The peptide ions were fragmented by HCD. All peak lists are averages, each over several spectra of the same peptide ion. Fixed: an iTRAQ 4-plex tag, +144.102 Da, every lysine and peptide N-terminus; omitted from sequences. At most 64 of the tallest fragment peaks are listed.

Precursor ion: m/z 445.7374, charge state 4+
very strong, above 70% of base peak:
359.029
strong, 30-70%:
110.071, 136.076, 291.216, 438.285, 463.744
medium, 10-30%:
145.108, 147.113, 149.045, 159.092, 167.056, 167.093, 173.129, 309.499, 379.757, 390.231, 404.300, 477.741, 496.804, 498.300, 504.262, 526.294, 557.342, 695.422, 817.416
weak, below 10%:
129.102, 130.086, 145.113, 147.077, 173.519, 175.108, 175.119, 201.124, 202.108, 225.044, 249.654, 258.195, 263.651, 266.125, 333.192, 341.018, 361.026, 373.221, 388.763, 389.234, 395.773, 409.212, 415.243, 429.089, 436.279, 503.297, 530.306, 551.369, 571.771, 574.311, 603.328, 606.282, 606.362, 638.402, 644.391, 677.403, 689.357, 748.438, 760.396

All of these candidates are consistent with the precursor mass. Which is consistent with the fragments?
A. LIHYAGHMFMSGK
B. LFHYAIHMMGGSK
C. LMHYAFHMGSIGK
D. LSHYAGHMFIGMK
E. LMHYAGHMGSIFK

(E)

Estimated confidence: high, 99%
Annotated peaks: 291.216 y1, 438.285 y2, 551.369 y3, 638.402 y4, 695.422 y5, 258.195 b1, 389.234 b2, 526.294 b3, 263.651 b3^2, 689.357 b4, 760.396 b5, 817.416 b6, 409.212 b6^2, 477.741 b7^2, 571.771 b9^2, 606.282 b10-H2O^2, 498.300 a3, 173.129 internal SI-CO, 201.124 internal SI, 266.125 internal AGH, 110.071 immonium H, 136.076 immonium Y, 145.108 whole tag